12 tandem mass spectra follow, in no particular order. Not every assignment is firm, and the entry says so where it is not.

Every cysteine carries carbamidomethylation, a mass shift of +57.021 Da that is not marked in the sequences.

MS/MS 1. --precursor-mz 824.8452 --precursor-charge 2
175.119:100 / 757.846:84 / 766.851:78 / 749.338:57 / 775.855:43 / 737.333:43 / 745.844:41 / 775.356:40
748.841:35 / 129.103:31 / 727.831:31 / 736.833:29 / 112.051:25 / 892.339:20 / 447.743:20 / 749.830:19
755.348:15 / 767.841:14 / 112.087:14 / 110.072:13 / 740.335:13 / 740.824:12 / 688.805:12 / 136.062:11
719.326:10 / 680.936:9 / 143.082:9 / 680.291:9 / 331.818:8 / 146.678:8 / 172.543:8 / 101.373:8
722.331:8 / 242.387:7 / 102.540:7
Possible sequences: unassigned

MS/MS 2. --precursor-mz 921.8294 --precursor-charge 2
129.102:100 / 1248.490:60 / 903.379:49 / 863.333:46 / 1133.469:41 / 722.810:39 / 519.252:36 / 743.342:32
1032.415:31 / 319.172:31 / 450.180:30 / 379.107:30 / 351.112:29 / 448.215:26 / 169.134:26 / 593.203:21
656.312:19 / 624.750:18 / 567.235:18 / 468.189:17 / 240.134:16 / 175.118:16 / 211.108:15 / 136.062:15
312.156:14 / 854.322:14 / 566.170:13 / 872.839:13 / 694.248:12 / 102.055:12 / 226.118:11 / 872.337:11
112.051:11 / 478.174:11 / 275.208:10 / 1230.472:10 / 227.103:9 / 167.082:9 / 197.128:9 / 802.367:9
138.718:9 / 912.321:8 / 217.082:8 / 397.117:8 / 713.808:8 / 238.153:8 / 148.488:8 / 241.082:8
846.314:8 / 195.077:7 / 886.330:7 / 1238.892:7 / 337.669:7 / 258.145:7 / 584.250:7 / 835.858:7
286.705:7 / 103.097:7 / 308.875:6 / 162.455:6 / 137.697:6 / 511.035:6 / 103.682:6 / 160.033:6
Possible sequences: not identified

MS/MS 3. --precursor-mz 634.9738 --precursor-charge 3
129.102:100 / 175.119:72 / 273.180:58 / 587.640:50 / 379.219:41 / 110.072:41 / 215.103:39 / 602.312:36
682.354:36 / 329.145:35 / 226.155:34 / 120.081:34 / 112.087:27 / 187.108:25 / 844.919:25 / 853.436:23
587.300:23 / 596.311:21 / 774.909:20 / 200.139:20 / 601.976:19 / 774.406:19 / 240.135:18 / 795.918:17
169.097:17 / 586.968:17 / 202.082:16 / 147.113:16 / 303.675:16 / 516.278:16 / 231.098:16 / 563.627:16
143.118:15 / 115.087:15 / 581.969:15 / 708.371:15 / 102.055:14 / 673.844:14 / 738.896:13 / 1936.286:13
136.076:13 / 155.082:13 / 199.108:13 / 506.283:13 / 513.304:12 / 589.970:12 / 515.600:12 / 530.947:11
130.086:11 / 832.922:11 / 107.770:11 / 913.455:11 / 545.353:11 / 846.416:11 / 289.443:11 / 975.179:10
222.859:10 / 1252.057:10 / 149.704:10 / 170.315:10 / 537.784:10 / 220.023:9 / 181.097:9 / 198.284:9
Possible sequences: none found

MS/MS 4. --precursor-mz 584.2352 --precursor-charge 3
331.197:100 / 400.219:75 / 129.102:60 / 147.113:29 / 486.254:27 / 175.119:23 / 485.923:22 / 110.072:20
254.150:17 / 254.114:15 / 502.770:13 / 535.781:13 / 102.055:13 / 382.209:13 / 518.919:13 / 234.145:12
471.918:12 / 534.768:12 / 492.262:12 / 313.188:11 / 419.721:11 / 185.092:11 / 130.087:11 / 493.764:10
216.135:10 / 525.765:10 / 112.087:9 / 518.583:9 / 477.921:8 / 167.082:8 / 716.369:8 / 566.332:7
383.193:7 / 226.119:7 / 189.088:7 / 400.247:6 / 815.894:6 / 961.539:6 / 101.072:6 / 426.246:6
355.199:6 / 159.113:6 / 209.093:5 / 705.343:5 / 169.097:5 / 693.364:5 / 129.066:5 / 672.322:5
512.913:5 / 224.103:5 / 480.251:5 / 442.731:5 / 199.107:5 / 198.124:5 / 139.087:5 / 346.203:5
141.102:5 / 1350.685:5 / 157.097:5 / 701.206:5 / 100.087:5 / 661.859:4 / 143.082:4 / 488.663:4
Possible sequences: none found

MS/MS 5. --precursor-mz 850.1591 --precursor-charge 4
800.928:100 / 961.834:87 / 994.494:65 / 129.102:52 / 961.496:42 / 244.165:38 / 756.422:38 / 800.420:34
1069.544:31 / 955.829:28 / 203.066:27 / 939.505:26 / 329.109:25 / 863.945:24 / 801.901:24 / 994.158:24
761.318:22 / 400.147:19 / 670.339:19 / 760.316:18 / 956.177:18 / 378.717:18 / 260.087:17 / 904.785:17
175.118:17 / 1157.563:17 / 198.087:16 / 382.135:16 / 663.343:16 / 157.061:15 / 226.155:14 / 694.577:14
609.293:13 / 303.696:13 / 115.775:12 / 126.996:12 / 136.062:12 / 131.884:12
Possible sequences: none found

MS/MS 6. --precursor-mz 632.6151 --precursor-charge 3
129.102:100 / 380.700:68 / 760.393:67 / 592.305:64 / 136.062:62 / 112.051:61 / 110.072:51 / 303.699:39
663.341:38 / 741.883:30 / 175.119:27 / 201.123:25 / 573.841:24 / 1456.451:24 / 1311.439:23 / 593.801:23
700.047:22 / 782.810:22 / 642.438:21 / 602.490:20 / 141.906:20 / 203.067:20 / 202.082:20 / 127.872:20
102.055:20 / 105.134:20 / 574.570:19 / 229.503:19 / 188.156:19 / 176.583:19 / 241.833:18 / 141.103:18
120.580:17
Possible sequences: unknown

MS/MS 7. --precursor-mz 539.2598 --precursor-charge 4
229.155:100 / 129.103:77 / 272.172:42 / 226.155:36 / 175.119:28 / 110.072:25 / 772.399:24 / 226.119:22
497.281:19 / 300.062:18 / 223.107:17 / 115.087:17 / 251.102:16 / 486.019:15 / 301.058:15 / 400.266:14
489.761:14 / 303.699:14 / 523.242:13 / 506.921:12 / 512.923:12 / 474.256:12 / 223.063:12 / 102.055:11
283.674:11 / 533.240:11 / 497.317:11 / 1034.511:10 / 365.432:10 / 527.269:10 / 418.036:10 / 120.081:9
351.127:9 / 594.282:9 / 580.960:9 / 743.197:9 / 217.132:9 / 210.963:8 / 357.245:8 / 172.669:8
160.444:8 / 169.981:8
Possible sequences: no peptide assigned

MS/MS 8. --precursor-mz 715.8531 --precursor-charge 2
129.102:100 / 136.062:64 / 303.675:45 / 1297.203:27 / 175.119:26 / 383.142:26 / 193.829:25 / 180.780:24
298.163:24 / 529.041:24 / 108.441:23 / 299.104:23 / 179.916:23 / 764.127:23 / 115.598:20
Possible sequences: no reliable match

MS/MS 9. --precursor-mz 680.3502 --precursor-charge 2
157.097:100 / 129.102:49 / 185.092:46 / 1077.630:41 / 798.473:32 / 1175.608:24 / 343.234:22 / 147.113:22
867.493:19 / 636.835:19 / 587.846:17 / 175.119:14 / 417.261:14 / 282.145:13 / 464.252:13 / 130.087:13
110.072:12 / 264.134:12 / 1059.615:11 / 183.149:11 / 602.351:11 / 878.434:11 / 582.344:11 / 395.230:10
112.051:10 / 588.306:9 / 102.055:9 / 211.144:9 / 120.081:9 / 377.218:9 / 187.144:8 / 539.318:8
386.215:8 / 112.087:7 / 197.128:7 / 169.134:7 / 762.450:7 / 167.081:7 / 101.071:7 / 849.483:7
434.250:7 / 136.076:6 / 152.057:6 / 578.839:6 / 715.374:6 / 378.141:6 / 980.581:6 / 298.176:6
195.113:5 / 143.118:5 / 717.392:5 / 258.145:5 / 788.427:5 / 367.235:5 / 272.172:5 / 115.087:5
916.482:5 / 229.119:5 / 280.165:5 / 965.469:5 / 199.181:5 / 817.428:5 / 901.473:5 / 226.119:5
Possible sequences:
1) SPPLS[Phospho]PVGTTPVK (prob. 99%)
Precursor error: +0.9 ppm
Fragment assignments:
157.097:100 a2 / 129.102:49 y1-H2O / 185.092:46 b2 / 1077.630:41 y11-H3PO4 / 798.473:32 y8 / 1175.608:24 y11 / 343.234:22 y3 / 147.113:22 y1
867.493:19 y9-H3PO4 / 636.835:19 y12(2+) / 587.846:17 y12-H3PO4(2+) / 175.119:14 unknown / 417.261:14 unknown / 282.145:13 b3 / 464.252:13 b5-H3PO4 / 130.087:13 y1-NH3
110.072:12 unknown / 264.134:12 b3-H2O / 1059.615:11 unknown / 183.149:11 int. PL-CO / 602.351:11 y6 / 878.434:11 unknown / 582.344:11 unknown / 395.230:10 b4
112.051:10 unknown / 588.306:9 y11(2+) / 102.055:9 unknown / 211.144:9 int. PL / 120.081:9 unknown / 377.218:9 b4-H2O / 187.144:8 unknown / 539.318:8 y11-H3PO4(2+)
386.215:8 unknown / 112.087:7 unknown / 197.128:7 int. PV / 169.134:7 int. PV-CO / 762.450:7 unknown / 167.081:7 b2-H2O / 101.071:7 unknown / 849.483:7 unknown
434.250:7 y9-H3PO4(2+) / 136.076:6 unknown / 152.057:6 unknown / 578.839:6 unknown / 715.374:6 unknown / 378.141:6 int. PLS[Phospho] / 980.581:6 y10-H3PO4 / 298.176:6 int. TPV
195.113:5 int. PP / 143.118:5 unknown / 717.392:5 b8-H3PO4 / 258.145:5 int. VGT / 788.427:5 unknown / 367.235:5 a4 / 272.172:5 unknown / 115.087:5 unknown
916.482:5 unknown / 229.119:5 unknown / 280.165:5 int. TPV-H2O / 965.469:5 y9 / 199.181:5 unknown / 817.428:5 unknown / 901.473:5 unknown / 226.119:5 unknown

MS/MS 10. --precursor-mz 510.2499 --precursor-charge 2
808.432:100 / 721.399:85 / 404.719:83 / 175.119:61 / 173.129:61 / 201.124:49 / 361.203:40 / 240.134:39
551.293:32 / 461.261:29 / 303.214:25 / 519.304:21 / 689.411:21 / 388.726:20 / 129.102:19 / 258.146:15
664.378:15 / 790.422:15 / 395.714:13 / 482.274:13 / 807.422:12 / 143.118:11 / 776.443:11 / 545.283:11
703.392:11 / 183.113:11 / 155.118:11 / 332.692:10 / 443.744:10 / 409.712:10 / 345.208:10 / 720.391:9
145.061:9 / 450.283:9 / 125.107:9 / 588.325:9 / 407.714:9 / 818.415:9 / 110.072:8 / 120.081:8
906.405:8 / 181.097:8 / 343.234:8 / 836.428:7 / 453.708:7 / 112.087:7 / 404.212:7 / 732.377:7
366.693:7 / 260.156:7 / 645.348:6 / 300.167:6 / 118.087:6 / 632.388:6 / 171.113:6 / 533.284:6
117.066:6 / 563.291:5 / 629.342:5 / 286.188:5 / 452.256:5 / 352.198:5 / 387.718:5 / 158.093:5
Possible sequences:
1) SLPPSS[Phospho]PVR (prob. 55%)
2) SLPPS[Phospho]SPVR (prob. 40%)
Fragment assignments (top candidate):
808.432:100 unknown / 721.399:85 y7-H3PO4 / 404.719:83 unknown / 175.119:61 y1 / 173.129:61 a2 / 201.124:49 b2 / 361.203:40 y7-H3PO4(2+) / 240.134:39 unknown
551.293:32 b6-H3PO4 / 461.261:29 precursor-H3PO4(2+) / 303.214:25 unknown / 519.304:21 unknown / 689.411:21 unknown / 388.726:20 unknown / 129.102:19 unknown / 258.146:15 unknown
664.378:15 unknown / 790.422:15 unknown / 395.714:13 unknown / 482.274:13 b5 / 807.422:12 unknown / 143.118:11 unknown / 776.443:11 unknown / 545.283:11 unknown
703.392:11 unknown / 183.113:11 b2-H2O / 155.118:11 unknown / 332.692:10 unknown / 443.744:10 unknown / 409.712:10 unknown / 345.208:10 unknown / 720.391:9 unknown
145.061:9 unknown / 450.283:9 unknown / 125.107:9 unknown / 588.325:9 unknown / 407.714:9 unknown / 818.415:9 unknown / 110.072:8 unknown / 120.081:8 unknown
906.405:8 unknown / 181.097:8 unknown / 343.234:8 unknown / 836.428:7 unknown / 453.708:7 unknown / 112.087:7 R-NH3 immonium / 404.212:7 unknown / 732.377:7 unknown
366.693:7 unknown / 260.156:7 unknown / 645.348:6 unknown / 300.167:6 unknown / 118.087:6 unknown / 632.388:6 unknown / 171.113:6 unknown / 533.284:6 unknown
117.066:6 unknown / 563.291:5 unknown / 629.342:5 unknown / 286.188:5 unknown / 452.256:5 unknown / 352.198:5 unknown / 387.718:5 unknown / 158.093:5 y1-NH3

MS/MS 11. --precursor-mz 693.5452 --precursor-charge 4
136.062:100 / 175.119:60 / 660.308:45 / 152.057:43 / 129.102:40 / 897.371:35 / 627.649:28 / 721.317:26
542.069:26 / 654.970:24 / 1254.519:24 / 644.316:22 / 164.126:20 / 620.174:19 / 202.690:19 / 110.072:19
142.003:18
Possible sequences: unassigned

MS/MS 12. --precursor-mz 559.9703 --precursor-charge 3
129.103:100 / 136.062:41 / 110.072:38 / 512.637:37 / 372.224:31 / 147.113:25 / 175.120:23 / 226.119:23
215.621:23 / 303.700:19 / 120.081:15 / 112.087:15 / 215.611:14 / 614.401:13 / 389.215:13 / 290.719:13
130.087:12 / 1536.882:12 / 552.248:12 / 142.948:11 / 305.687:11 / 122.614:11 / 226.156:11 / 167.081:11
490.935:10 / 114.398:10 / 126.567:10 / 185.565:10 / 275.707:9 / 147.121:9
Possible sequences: not identified

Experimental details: Organism of origin: Homo sapiens. Analysis was carried out on Q Exactive HF.